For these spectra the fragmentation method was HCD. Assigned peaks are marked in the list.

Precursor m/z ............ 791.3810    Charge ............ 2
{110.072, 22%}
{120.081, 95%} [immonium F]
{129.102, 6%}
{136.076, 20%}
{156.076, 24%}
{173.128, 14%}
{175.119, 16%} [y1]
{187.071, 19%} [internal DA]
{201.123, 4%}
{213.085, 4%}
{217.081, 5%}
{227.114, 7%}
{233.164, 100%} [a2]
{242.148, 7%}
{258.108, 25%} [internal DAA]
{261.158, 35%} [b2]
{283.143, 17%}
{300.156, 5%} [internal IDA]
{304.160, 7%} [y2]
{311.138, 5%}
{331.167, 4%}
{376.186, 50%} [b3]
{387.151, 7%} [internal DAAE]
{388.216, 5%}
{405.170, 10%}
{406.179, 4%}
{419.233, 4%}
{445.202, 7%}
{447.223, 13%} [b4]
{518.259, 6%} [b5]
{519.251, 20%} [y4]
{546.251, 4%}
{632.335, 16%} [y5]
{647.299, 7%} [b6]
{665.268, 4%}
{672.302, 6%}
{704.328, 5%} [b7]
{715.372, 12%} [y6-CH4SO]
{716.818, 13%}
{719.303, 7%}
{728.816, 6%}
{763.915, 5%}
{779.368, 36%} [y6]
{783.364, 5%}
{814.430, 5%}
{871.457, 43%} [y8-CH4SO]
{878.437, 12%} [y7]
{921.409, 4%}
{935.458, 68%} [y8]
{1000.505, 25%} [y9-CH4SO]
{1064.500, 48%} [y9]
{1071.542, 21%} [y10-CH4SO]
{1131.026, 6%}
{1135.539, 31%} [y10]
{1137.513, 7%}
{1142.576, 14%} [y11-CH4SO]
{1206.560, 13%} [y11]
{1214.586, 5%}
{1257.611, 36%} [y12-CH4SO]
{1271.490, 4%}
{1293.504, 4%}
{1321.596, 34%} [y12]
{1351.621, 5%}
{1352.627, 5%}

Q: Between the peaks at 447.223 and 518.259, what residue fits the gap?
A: Delta = 71.036; match: alanine (A) (residue mass 71.037).

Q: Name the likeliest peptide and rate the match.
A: FIDAAEGVM[Oxidation]LNTER (0.99)